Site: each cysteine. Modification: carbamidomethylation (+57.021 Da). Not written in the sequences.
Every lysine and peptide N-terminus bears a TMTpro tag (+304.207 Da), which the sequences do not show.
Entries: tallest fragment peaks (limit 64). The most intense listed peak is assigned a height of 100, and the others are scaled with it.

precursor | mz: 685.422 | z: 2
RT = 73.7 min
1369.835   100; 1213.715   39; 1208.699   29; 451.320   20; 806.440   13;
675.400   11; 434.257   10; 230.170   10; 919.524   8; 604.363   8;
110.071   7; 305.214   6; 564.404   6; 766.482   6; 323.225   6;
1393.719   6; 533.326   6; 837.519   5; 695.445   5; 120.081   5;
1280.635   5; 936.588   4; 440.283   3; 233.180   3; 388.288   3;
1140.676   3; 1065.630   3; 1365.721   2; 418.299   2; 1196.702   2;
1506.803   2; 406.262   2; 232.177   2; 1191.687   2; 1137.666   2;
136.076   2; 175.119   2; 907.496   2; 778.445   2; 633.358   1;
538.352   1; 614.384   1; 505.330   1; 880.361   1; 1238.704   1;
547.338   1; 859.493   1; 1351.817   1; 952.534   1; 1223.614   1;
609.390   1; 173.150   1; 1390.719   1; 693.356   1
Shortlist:
- EVAAMLK | very strong
Modifications: only the fixed ones
Molecular formula: C49[13C]14H110N10[15N]4O16S
Calculated monoisotopic mass: 1368.8296 Da
Stretches of unproven order: none
Interpreted peaks:
1369.835   100 [parent]; 1213.715   39 [unknown]; 1208.699   29 [unknown]; 451.320   20 [y1]; 806.440   13 [b5];
675.400   11 [b4]; 434.257   10 [b1]; 230.170   10 [unknown]; 919.524   8 [b6]; 604.363   8 [b3];
110.071   7 [unknown]; 305.214   6 [tag ion]; 564.404   6 [y2]; 766.482   6 [y4]; 323.225   6 [unknown];
1393.719   6 [unknown]; 533.326   6 [b2]; 837.519   5 [y5]; 695.445   5 [y3]; 120.081   5 [unknown];
1280.635   5 [unknown]; 936.588   4 [y6]; 440.283   3 [unknown]; 233.180   3 [unknown]; 388.288   3 [unknown];
1140.676   3 [unknown]; 1065.630   3 [unknown]; 1365.721   2 [unknown]; 418.299   2 [unknown]; 1196.702   2 [unknown];
1506.803   2 [unknown]; 406.262   2 [a1]; 232.177   2 [unknown]; 1191.687   2 [unknown]; 1137.666   2 [unknown];
136.076   2 [unknown]; 175.119   2 [unknown]; 907.496   2 [unknown]; 778.445   2 [a5]; 633.358   1 [unknown];
538.352   1 [unknown]; 614.384   1 [unknown]; 505.330   1 [a2]; 880.361   1 [unknown]; 1238.704   1 [unknown];
547.338   1 [unknown]; 859.493   1 [unknown]; 1351.817   1 [unknown]; 952.534   1 [unknown]; 1223.614   1 [unknown];
609.390   1 [unknown]; 173.150   1 [unknown]; 1390.719   1 [unknown]; 693.356   1 [unknown]

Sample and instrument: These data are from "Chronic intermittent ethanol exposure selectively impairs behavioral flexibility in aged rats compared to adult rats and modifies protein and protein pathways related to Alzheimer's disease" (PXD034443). The sample was taken from Rattus norvegicus. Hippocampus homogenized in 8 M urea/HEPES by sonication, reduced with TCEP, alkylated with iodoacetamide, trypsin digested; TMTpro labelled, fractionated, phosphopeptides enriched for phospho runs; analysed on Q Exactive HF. The sample: material: hippocampus; time: young adult (8 weeks old at start); tmt mix: ethanol gavage and water gavage rats; fraction: 8. Proteins were cut into peptides with trypsin. The measurements were made on Q Exactive HF.